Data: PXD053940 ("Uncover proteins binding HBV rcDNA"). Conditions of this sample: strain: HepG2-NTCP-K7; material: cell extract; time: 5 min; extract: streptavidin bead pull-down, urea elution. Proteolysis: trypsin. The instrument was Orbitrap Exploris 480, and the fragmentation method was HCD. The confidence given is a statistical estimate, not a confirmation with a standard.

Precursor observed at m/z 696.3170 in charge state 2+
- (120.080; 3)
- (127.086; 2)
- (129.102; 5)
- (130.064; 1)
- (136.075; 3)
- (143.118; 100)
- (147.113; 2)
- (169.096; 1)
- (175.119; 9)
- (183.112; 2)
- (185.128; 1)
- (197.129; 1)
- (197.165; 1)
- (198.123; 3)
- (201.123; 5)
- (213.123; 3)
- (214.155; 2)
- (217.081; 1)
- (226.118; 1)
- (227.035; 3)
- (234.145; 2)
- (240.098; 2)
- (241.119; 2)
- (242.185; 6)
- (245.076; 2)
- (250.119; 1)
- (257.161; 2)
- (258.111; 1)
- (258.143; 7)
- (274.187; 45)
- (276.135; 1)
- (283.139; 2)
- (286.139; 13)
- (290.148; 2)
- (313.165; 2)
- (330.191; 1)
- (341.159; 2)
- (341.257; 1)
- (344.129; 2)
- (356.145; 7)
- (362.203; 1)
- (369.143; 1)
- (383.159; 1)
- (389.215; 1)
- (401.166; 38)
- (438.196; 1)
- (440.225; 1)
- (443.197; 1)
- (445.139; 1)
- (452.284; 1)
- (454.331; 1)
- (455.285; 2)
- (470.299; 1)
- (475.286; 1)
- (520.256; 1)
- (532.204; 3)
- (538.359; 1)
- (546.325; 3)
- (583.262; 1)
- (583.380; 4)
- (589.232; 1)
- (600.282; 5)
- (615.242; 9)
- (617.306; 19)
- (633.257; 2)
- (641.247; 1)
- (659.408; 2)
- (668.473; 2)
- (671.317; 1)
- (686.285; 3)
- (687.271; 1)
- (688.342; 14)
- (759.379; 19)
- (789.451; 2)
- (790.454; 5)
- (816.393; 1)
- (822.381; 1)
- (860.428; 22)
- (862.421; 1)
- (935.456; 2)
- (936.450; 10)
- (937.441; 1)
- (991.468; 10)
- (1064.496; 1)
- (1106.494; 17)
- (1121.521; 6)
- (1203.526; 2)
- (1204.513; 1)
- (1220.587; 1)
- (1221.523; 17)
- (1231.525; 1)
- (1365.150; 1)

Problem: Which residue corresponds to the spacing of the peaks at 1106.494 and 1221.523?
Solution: Gap 115.029: aspartate (D), residue mass 115.027.

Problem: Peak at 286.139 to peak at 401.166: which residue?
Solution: The spacing comes out at 115.027. That corresponds to aspartate (D), residue mass 115.027.

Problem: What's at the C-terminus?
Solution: Arginine, i.e. R.

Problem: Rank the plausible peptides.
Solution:
1) [Carbamidomethyl]-IDDMTAAPMDVR [0.85]
2) another sequence or form [0.15]

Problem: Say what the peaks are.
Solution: 143.118: a1 | 169.096: internal-AP | 175.119: y1 | 257.161: y2-NH3 | 258.143: a2 | 274.187: y2 | 286.139: b2 | 344.129: internal-PMD | 383.159: b3-H2O | 389.215: y3 | 401.166: b3 | 443.197: internal-PMDV | 520.256: y4 | 532.204: b4 | 600.282: y5-NH3 | 615.242: b5-H2O | 617.306: y5 | 633.257: b5 | 671.317: y6-NH3 | 686.285: b6-H2O | 688.342: y6 | 759.379: y7 | 860.428: y8 | 991.468: y9 | 1106.494: y10 | 1221.523: y11

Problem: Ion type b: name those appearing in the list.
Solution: b2, b3, b4 and b5.

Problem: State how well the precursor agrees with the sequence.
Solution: The calculated m/z equals 696.3183; accordingly, the error equals -1.9 ppm.